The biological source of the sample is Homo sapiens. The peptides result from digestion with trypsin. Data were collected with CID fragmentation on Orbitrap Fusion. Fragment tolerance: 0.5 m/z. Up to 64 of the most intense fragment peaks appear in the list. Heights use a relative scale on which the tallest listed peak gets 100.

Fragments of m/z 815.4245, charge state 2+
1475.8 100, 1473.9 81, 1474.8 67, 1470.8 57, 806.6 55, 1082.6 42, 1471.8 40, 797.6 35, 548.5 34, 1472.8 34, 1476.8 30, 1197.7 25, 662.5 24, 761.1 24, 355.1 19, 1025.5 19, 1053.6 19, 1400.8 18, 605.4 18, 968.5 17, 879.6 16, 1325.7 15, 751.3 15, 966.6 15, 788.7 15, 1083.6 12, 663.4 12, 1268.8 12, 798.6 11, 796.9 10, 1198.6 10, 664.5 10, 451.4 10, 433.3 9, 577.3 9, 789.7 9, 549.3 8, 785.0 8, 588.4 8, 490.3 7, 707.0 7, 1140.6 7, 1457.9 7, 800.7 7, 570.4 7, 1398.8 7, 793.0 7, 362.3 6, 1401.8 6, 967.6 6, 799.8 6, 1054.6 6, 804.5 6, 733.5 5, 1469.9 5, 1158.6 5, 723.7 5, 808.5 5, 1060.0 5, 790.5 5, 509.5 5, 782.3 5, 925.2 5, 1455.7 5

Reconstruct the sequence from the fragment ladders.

Precursor neutral mass is 1628.834 Da (m/z 815.4245, charge state 2+).

y-ion series, C-terminus onward, starting at 19.018 (water plus a proton):
y1 451.4: +432.4 = K(+304.21)
y2 548.5: +97.1 = P
y3 605.4: +56.9 = G
y4 662.5: +57.1 = G
y6 879.6: +217.1 = a gap that fits C(+57.02) + G (order open)
y7 966.6: +87.0 = S
y8 1053.6: +87.0 = S
y9 1140.6: +87.0 = S
y10 1197.7: +57.1 = G
y11 1268.8: +71.1 = A
From the last y ion up to MH+: 361.0 = G with the terminal +304.21

b ions: N-terminus first, starting mass one proton (1.007):
b1 362.3: +361.3 = G with the terminal +304.21
b2 433.3: +71.0 = A
b3 490.3: +57.0 = G
b4 577.3: +87.0 = S
b5 664.5: +87.2 = S
b6 751.3: +86.8 = S
b7 808.5: +57.2 = G
b8 968.5: +160.0 = C(+57.02)
b9 1025.5: +57.0 = G
b10 1082.6: +57.1 = G
Going from the last b ion to the whole peptide (MH+ minus water): 529.2 = a gap that fits K(+304.21) + P (order open)

The sequence assigned to this spectrum is [TMTpro]-GAGSSSGC[Carbamidomethyl]GGPK[TMTpro], and its computed mass is 1628.844 Da.

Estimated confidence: firm, 99%
Marked peaks:
362.3 → b1
433.3 → b2
451.4 → y1
490.3 → b3
548.5 → y2
577.3 → b4
588.4 → y3-NH3
605.4 → y3
662.5 → y4
663.4 → y4 iso1
664.5 → b5
733.5 → b6-H2O
751.3 → b6
804.5 → y5-H2O
806.6 → precursor-H2O²⁺
808.5 → b7
879.6 → y6
966.6 → y7
967.6 → y7 iso1
968.5 → b8
1025.5 → b9
1053.6 → y8
1082.6 → b10
1083.6 → b10 iso1
1140.6 → y9
1197.7 → y10
1198.6 → y10 iso1
1268.8 → y11